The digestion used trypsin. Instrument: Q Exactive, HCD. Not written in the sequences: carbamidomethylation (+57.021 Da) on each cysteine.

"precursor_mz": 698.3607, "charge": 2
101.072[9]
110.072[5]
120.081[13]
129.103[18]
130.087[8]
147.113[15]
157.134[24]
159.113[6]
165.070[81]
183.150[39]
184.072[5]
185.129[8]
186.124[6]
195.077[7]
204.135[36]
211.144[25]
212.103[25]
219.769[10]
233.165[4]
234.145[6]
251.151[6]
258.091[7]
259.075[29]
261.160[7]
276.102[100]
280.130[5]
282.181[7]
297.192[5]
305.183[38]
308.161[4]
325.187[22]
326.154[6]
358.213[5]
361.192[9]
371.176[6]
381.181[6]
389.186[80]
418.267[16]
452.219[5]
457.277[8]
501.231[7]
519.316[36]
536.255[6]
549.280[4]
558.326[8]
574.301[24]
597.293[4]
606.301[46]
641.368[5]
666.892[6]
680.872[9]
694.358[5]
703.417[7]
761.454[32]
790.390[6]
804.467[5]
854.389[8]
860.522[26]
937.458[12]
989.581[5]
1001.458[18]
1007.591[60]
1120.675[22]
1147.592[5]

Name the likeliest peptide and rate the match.
ALPLFCK[GG]AM[Oxidation]SK
Confidence: 0.99

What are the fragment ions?
147.113 [y1] | 234.145 [y2] | 381.181 [y3] | 452.219 [y4] | 694.358 [y5] | 854.389 [y6] | 1001.458 [y7] | 501.231 [y7++] | 606.301 [y9++] | 185.129 [b2] | 282.181 [b3] | 129.103 [y1-H2O] | 130.087 [y1-NH3] | 790.390 [y6-CH4SO] | 937.458 [y7-CH4SO] | 1147.592 [y9-CH4SO] | 574.301 [y9-CH4SO++] | 597.293 [y9-H2O++] | 157.134 [a2] | 120.081 [imm. F]

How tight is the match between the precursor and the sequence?
Calculated m/z 698.3598 implies an error of +1.3 ppm.

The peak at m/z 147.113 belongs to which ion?
m/z 147.113 is identified as y1, representing the last residue (K), charge 1+.